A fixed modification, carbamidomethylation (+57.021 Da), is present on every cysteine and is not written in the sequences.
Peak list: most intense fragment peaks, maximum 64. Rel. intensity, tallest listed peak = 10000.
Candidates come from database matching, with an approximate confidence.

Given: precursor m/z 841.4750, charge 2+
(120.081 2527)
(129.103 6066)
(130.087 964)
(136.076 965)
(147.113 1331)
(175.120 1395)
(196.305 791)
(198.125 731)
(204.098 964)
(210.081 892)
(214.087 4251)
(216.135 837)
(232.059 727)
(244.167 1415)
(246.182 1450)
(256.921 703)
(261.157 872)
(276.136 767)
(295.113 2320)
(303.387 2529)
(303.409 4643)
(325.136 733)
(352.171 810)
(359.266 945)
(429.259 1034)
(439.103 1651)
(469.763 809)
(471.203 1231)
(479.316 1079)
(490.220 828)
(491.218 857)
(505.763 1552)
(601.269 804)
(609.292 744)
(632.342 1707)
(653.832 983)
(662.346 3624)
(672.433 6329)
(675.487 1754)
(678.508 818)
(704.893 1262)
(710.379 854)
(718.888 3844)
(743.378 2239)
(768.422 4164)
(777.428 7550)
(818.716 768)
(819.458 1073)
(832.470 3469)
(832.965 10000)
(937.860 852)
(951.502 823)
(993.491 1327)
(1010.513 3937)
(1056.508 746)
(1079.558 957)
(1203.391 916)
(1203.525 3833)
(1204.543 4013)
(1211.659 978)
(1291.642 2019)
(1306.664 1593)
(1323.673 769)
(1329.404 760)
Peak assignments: y1 at 147.113, y2 at 246.182, y3 at 359.266, y6 at 672.433, y11 at 1211.659, b9 at 1010.513, b9++ at 505.763, b12 at 1323.673, b12++ at 662.346, b13++ at 718.888, b14++ at 768.422, y1-H2O at 129.103, y1-NH3 at 130.087, b9-NH3 at 993.491, b12-NH3 at 1306.664, b12-NH3++ at 653.832, b13-NH3++ at 710.379, prec-H2O++ at 832.470, prec-NH3++ at 832.965
Candidate: RGTRPVNNDALEIVK
Conf.: highly likely, 90%
Modified residues: none; Chemical formula: C71H124N24O23; Theoretical neutral mass: 1680.9271 Da; Error: +5.0 ppm; Intensity explained: 44%; Bond coverage: 5 of 14; Protein match: Trifunctional enzyme subunit alpha, mitochondrial (Mtpalpha, Q9V397); Position in protein: 656-670; Species: Drosophila melanogaster; Observed mass: 1680.935 Da; Order not shown by the fragments: R1-R4, P5-D9, A10-E12

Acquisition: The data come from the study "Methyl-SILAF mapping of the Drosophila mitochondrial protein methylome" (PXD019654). Taxon: Drosophila melanogaster. Protease for the digest: trypsin. Fragmentation | HCD.